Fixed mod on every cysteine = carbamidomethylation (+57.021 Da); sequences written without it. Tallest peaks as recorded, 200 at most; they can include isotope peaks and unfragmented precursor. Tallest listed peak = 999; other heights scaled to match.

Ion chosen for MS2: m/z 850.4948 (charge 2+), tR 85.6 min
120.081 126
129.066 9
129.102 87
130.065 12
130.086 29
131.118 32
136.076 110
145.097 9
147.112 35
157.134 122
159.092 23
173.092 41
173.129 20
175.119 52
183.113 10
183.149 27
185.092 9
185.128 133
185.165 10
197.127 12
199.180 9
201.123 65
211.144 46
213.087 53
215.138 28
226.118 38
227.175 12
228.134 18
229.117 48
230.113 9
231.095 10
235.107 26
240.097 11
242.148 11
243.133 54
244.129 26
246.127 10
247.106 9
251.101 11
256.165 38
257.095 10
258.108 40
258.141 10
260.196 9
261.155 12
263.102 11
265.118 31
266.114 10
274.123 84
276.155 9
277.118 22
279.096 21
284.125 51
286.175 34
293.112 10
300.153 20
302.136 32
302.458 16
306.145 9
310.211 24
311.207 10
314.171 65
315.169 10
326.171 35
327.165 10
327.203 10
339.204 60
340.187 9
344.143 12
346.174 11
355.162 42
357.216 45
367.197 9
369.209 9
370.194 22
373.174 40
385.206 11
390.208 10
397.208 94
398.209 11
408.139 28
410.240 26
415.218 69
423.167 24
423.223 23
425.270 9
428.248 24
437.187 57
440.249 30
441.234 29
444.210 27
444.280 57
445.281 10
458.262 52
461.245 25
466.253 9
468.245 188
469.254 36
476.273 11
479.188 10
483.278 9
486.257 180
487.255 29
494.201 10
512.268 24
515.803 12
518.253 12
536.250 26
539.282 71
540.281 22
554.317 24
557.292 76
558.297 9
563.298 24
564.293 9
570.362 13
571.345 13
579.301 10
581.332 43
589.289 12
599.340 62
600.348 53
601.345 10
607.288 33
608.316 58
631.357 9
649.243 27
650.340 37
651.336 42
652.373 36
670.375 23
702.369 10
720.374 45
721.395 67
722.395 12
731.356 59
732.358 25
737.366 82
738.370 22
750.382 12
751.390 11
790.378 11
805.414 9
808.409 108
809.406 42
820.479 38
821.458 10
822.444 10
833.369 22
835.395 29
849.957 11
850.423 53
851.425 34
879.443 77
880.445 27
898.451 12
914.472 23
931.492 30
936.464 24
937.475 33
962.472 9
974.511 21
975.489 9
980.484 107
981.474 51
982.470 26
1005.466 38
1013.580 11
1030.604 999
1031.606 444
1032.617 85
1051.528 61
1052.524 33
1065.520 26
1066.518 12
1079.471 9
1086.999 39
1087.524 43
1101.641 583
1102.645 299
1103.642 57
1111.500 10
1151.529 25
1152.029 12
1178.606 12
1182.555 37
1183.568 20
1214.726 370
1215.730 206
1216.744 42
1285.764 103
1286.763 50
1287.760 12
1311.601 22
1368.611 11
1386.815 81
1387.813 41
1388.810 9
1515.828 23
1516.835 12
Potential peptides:
- ALETAIAPIVIFATNR | 99%
PTMs: none | Chemical formula: C78H130N20O22 | Monoisotopic mass: 1698.9669 Da | Precursor error: +4.8 ppm | Bond coverage: 11 of 15 | Organism: Nasonia vitripennis | Neutral mass: 1698.975 Da
Assignments: 1030.604 y9, 1101.641 y10, 1031.606 y9 isotope, 1214.726 y11, 1102.645 y10 isotope, 1215.730 y11 isotope, 468.245 b5-H2O, 486.257 b5, 185.128 b2, 120.081 F immonium, 157.134 a2, 1285.764 y12, 397.208 b4-H2O, 1032.617 y9 2nd isotope, 1386.815 y13, 415.218 b4, 721.395 y6, 314.171 b3, 599.340 b6, 608.316 y5, 1103.642 y10 2nd isotope, 243.133 internal-LE, 213.087 internal-ET-H2O, 458.262 a5, 175.119 y1, 284.125 internal-ETA-H2O, 1286.763 y12 isotope, 211.144 internal-PI, 357.216 internal-TAIA, 581.332 b6-H2O, 173.092 internal-TA, 1387.813 y13 isotope, 256.165 internal-AIA, 286.175 a3, 302.136 internal-ETA, 215.138 internal-LE-CO, 183.149 internal-PI-CO, 461.245 y4, 310.211 internal-PIV, 670.375 b7, 570.362 internal-PIVIF, 571.345 a6, 1287.760 y12 2nd isotope, 722.395 y6 isotope, 515.803 y9++, 398.209 b4-H2O isotope, 1013.580 y9-NH3, 390.208 y3, 231.095 internal-ET, 145.097 internal-TA-CO, 1388.810 y13 2nd isotope
Further peaks fit a co-eluting peptide: LCYVALDFEQEMATAASSSSLEK (3+), giving 147.112 y1, 274.123 b2, 276.155 y2, 437.187 b3, 476.273 y4, 536.250 b4, 607.288 b5, 650.340 y6, 720.374 b6, 737.366 y7, 808.409 y8, 879.443 y9, 980.484 y10, 982.470 b8, 1051.528 y11, 1311.601 y13, 1368.611 b11

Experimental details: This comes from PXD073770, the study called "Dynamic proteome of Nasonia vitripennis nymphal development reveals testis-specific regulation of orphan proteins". Taxonomy: Nasonia vitripennis. Cleaved with trypsin. The experiment used Q Exactive HF as its mass spectrometer.